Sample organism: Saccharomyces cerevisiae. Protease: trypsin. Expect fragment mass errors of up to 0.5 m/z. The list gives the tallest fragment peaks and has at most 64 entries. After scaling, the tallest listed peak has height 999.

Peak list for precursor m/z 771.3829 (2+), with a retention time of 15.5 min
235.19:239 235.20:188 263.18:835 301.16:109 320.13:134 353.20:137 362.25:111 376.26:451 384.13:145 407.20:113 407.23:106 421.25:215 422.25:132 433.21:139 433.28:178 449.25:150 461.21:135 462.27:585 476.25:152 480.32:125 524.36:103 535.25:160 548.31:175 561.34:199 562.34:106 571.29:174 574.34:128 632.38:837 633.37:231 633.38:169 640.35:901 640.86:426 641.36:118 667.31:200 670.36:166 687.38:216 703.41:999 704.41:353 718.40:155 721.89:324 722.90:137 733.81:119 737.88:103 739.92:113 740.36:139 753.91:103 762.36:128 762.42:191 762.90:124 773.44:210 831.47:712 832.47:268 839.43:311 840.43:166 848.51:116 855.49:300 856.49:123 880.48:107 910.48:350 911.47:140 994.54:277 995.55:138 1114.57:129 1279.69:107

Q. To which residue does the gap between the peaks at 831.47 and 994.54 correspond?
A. The separation is 163.07, consistent with tyrosine (Y) at residue mass 163.06.

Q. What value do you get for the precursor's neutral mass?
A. The neutral mass is 1540.751 Da, from (m/z − 1.00728) × 2.

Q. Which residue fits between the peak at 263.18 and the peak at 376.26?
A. Gap of 113.08 observed, consistent with residue mass 113.08 for leucine or isoleucine (L/I).

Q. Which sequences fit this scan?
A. VYLGDYQAAVDTAR 99%

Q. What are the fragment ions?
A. 235.19: a(2) | 263.18: b(2) | 376.26: b(3) | 433.28: b(4) | 462.27: y(4) | 548.31: b(5) | 561.34: y(5) | 632.38: y(6) | 633.37: y(6) M+1 | 640.35: y(12)++ | 703.41: y(7) | 704.41: y(7) M+1 | 721.89: y(13)++ | 762.42: precursor-H2O++ | 831.47: y(8) | 832.47: y(8) M+1 | 839.43: b(7) | 840.43: b(7) M+1 | 910.48: b(8) | 911.47: b(8) M+1 | 994.54: y(9) | 995.55: y(9) M+1 | 1279.69: y(12)